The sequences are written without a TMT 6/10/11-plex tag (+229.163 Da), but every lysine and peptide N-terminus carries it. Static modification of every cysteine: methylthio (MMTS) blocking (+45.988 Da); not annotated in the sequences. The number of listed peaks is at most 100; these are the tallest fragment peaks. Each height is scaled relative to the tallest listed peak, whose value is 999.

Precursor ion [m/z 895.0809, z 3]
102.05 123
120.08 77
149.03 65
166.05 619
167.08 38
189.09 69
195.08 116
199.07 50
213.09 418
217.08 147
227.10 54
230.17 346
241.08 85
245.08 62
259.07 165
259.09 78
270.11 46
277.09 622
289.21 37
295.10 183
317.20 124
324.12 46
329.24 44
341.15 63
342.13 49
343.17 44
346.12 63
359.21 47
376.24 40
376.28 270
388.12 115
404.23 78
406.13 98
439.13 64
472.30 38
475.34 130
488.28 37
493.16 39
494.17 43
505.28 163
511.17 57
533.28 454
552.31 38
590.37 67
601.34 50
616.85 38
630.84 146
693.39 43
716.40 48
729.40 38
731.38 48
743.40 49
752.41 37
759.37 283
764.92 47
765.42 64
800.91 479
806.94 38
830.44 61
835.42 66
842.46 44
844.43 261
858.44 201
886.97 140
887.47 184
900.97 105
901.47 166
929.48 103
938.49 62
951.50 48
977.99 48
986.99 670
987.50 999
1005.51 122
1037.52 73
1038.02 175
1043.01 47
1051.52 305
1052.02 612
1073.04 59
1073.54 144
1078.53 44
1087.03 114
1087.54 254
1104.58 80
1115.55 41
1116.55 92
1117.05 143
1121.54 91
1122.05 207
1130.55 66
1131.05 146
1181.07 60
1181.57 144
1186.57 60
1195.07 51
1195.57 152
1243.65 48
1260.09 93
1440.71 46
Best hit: SSEPEVFVRPQDSIGDEASEEM[Oxidation]
Conf.: confident
Modifications: oxidation on M22 | Theoretical neutral mass: 2682.2170 Da | Mass error: +1.5 ppm | Bond coverage: 19 of 21 | Protein: Seminal vesicle secretory protein 4 (Svs4, P18419) | Order not fixed by the main ion series: P4-E5, P10-Q11
Fragment ions:
b7-H2O: 987.50
b16 2+: 986.99
y2-H2O: 277.09
y1: 166.05
b17 2+ isotope: 1052.02
b12 2+: 800.91
b3: 533.28
intact tag: 230.17
b17 2+: 1051.52
b5: 759.37
b13 2+: 844.43
b18 2+ isotope: 1087.54
b19-NH3 2+: 1122.05
b6: 858.44
y2: 295.10
b14 2+ isotope: 901.47
a3: 505.28
int(SE): 217.08
b9 2+: 630.84
b19 2+ isotope: 1131.05
b1: 317.20
immonium E: 102.05
b7: 1005.51
b18 2+: 1087.03
b14 2+: 900.97
b15 2+: 929.48
y3-H2O: 406.13
b19-H2O 2+: 1121.54
int(EE-H2O): 241.08
b8: 1104.58
int(EE): 259.09
b2: 404.23
immonium F: 120.08
int(SE-CO): 189.09
b13-H2O 2+: 835.42
b19 2+: 1130.55
int(PQD): 341.15
int(SEE): 346.12
int(DE): 245.08
b20-NH3 2+: 1186.57
y4: 511.17
int(EP): 227.10
b20 2+: 1195.07
int(SE-H2O): 199.07
b11 2+: 743.40
b16-H2O 2+: 977.99
a5: 731.38
b9-NH3: 1243.65
b17-NH3 2+: 1043.01
b18-NH3 2+: 1078.53
a2: 376.24
y4-H2O: 493.16
a1: 289.21

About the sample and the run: Sample from Mus musculus. The sample: strain: C57BL/6J; material: quadriceps muscle; extract: TiO2 phosphopeptide enrichment (acetyl-lysine flow-through); sex: male; mixed groups: young, aged, aged + Corylin, pooled reference. Protein digestion was performed with trypsin. Instrument | Orbitrap Fusion Lumos.